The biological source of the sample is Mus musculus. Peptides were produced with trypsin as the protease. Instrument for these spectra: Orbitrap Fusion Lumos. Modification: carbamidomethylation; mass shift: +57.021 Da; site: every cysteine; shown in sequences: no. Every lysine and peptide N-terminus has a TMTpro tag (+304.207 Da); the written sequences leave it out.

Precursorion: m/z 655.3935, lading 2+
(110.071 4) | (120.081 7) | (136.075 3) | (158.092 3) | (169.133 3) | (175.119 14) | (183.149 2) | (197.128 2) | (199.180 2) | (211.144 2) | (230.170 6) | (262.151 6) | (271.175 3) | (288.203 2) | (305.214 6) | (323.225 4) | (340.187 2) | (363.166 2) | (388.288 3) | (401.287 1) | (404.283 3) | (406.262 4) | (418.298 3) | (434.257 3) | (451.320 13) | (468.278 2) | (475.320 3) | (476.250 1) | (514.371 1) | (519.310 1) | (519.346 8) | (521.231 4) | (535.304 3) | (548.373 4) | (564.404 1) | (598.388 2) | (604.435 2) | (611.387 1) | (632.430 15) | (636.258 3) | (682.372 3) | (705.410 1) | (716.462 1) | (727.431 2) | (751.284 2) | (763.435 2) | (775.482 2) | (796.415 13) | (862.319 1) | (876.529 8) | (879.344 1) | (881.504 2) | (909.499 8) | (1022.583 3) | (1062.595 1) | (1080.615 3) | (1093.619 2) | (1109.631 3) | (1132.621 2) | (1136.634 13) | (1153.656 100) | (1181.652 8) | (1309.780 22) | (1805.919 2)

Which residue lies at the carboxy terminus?
R = arginine.

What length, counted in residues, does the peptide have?
It has 8 residues.

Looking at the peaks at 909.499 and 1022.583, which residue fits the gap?
The spacing comes out at 113.084. That corresponds to leucine or isoleucine (L/I), residue mass 113.084.

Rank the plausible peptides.
ETFNLLLR (99%)

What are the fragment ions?
120.081,imm F
158.092,y1-NH3
175.119,y1
271.175,y2-NH3
288.203,y2
305.214,tag ion
363.166,int. TFN
401.287,y3
406.262,a1
434.257,b1
476.250,int. TFNL
514.371,y4
535.304,b2
611.387,y5-NH3
682.372,b3
775.482,y6
796.415,b4
876.529,y7
881.504,a5
909.499,b5
1022.583,b6
1309.780,precursor

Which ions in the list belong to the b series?
b1, b2, b3, b4, b5 and b6.

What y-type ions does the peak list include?
y1, y2, y3, y4, y6 and y7.

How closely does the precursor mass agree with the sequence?
By calculation the m/z is 655.3936, which means an error of -0.1 ppm.

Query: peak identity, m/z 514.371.
Ion: y4. m/z: 514.371. Corresponds to the last 4 residues (LLLR), charge 1+.